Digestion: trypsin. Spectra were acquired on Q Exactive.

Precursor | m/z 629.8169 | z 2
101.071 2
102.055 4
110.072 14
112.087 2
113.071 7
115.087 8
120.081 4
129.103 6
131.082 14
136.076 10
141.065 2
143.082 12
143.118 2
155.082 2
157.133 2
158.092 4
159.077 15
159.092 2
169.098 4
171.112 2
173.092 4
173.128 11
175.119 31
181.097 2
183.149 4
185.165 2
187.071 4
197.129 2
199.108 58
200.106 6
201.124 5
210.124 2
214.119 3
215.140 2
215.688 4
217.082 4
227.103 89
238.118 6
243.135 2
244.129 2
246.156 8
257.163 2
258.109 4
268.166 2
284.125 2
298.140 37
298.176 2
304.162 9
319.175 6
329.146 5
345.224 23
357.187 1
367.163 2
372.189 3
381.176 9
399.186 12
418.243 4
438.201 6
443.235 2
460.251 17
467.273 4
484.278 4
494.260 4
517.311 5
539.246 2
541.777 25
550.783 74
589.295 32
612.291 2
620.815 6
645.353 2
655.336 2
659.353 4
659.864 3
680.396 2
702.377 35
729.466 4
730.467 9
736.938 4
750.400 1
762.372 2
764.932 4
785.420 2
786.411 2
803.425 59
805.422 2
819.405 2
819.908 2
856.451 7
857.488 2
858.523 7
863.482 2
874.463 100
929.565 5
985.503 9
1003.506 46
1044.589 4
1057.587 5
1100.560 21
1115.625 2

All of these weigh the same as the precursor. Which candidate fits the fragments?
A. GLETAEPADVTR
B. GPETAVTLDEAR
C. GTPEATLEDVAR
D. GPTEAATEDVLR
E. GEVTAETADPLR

C, which is GTPEATLEDVAR. Totals of matched b and y ions: 2 for A, 6 for B, 12 for C, 5 for D and 2 for E.

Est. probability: 99%
Identified fragments: immonium E = 102.055 | immonium R-NH3 = 112.087 | a2 = 131.082 | b2-H2O = 141.065 | int. VA-CO = 143.118 | int. AT-H2O = 155.082 | y1-NH3 = 158.092 | b2 = 159.077 | int. VA = 171.112 | int. AT = 173.092 | y1 = 175.119 | int. TP-H2O = 181.097 | int. TL-H2O = 197.129 | int. TP = 199.108 | int. TL = 215.140 | int. PE = 227.103 | b3-H2O = 238.118 | int. LE = 243.135 | y2 = 246.156 | int. PEA = 298.140 | y3 = 345.224 | b4-H2O = 367.163 | int. TPEA = 399.186 | b5-H2O = 438.201 | y4 = 460.251 | b6-H2O = 539.246 | y10-H2O 2+ = 541.777 | y10 2+ = 550.783 | y5 = 589.295 | parent-H2O 2+ = 620.815 | y6 = 702.377 | y7-H2O = 785.420 | y7 = 803.425 | y8-H2O = 856.451 | y8 = 874.463 | y9-H2O = 985.503 | y9 = 1003.506 | y10 = 1100.560